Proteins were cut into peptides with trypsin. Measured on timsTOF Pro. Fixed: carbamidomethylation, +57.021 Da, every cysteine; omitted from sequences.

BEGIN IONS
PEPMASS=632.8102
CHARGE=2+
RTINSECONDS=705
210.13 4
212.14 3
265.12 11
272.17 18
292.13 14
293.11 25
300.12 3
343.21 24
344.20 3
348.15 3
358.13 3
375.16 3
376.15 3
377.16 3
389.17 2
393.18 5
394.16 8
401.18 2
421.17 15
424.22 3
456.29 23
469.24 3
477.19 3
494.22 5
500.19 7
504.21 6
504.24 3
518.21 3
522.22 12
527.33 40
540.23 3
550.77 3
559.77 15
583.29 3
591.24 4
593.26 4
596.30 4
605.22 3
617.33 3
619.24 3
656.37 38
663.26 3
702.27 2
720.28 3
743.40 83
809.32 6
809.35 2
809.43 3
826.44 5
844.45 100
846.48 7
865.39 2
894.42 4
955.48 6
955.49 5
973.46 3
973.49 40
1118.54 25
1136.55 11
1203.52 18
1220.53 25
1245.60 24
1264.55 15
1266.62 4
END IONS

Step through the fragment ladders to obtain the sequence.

For the precursor at m/z 632.8102 in charge state 2+, the neutral mass is 1263.606 Da.

With water plus a proton (19.018) as the starting point, the y ladder from the C-terminus reads:
y2 272.17: +253.15 = a mass that would fit P + R
y3 343.21: +71.04 = A
y4 456.29: +113.08 = L/I
y5 527.33: +71.04 = A
y6 656.37: +129.04 = E
y7 743.40: +87.03 = S
y8 844.45: +101.05 = T
y9 973.49: +129.04 = E
y10 1136.55: +163.06 = Y
What is left from the last y ion to MH+: 128.06 = a mass that would fit Q, or A + G

b series | from N-terminus | start H+ (1.007):
b? 292.13: +291.12 = a mass that would fit Q + Y
b? 421.17: +129.04 = E
b? 522.22: +101.05 = T
b? 809.32: +287.10 = unidentified residues

Combined: [gap 128.06]YETSEALA[gap 253.15]. These steps give only the mass of each gap. Any L could be I.

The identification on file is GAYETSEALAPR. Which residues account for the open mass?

128.06 = GA (calculated 128.059)
253.15 = PR (calculated 253.154)
The peptide's calculated mass is 1263.610 Da.

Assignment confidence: 99%
Explained peaks: {"internal YE-CO": 265.12, "y2": 272.17, "b3": 292.13, "internal YE": 293.11, "y3": 343.21, "internal YET-H2O": 376.15, "internal TSEA": 389.17, "a4": 393.18, "internal YET": 394.16, "b4": 421.17, "y4": 456.29, "a5": 494.22, "b5-H2O": 504.21, "b5": 522.22, "y5": 527.33, "y10-H2O 2+": 559.77, "b6-H2O": 591.24, "y6": 656.37, "b7-H2O": 720.28, "y7": 743.40, "b8": 809.32, "y8-H2O": 826.44, "y8": 844.45, "y9-H2O": 955.49, "y9": 973.49, "y10-H2O": 1118.54, "y10": 1136.55}